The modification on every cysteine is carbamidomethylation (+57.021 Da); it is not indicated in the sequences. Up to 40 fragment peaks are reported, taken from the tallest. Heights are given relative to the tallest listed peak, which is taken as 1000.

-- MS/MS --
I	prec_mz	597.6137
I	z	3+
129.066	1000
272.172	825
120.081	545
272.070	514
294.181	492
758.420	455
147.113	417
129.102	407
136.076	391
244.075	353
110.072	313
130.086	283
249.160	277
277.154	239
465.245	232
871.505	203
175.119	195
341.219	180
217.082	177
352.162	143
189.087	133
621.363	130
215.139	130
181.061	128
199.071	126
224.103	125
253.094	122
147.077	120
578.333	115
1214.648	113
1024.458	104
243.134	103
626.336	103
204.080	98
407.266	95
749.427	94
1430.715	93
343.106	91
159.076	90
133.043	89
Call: ECASEDDLLHDVIFK
Confidence: 99%
Runners-up: n/a
Formula: C77H119N19O28S | Theoretical neutral mass: 1789.8193 Da | Precursor mass error: +0.0 ppm | Intensity explained: 56% | Cleavages seen: 8 of 14
Peak annotations:
| m/z | ion |
|---|---|
| 110.072 | immonium H |
| 120.081 | immonium F |
| 129.102 | y(1)-H2O |
| 130.086 | y(1)-NH3 |
| 133.043 | immonium C(cam) |
| 147.113 | y(1) |
| 159.076 | internal AS |
| 189.087 | internal SE-CO |
| 199.071 | internal SE-H2O |
| 217.082 | internal SE |
| 253.094 | internal HD |
| 272.070 | b(2)-H2O |
| 277.154 | y(2)-NH3 |
| 294.181 | y(2) |
| 343.106 | b(3)-H2O |
| 352.162 | internal HDV |
| 407.266 | y(3) |
| 465.245 | internal LHDV |
| 621.363 | y(5) |
| 758.420 | y(6) |
| 871.505 | y(7) |
| 1214.648 | y(10) |
| 1430.715 | y(12) |

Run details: Species listed for the study: Spodoptera frugiperda and Trichoplusia ni. Sample conditions: strain: Sf21; material: cells; extract: tryptic peptides, high pH reversed-phase prefractionated; method: MaxQuant Andromeda peak list, HCD FTMS. The digesting enzyme was trypsin. Fragments with a clear isotope pattern were recalculated as singly charged ions.